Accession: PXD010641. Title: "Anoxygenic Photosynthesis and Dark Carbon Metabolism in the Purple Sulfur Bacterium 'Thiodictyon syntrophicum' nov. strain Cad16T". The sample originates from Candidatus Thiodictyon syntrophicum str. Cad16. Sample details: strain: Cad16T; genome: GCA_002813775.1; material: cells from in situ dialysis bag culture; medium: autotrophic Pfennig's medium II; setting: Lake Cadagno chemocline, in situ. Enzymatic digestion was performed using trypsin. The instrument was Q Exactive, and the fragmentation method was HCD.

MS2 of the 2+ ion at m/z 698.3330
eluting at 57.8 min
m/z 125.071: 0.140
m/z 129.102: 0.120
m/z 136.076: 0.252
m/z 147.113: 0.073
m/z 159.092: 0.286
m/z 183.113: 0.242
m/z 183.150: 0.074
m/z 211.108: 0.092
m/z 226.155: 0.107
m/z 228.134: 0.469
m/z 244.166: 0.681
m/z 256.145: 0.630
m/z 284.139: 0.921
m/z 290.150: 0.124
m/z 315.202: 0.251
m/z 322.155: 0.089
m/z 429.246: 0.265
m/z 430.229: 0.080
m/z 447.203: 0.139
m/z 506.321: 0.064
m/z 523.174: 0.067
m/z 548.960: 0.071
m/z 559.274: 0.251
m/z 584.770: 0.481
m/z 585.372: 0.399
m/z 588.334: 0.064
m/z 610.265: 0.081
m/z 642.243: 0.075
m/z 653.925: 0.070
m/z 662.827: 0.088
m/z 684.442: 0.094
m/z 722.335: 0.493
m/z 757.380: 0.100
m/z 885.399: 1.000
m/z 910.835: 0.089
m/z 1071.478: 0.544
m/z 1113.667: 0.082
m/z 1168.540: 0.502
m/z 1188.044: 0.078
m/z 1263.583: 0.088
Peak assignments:
- 147.113: y1
- 244.166: y2
- 315.202: y3
- 430.229: y4
- 559.274: y5
- 722.335: y6
- 885.399: y7
- 1071.478: y8
- 1168.540: y9
- 584.770: y9^2
- 228.134: b2
- 129.102: y1-H2O
- 226.155: y2-H2O
- 211.108: b2-NH3
- 256.145: PW-CO internal
- 284.139: PW internal
- 447.203: PWY internal
- 610.265: PWYY internal
- 136.076: immonium Y
- 159.092: immonium W
Proposed peptide: INPWYYEDAPK, probability 0.99
Modified residues: none
Formula: C67H90N14O19
Precursor error: +0.6 ppm
Share of listed intensity explained: 76%
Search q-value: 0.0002
Source protein: Glutamate synthase (THSYN_07090, A0A2K8U5A5)
Protein's organism: Candidatus Thiodictyon
Observed mass: 1394.651 Da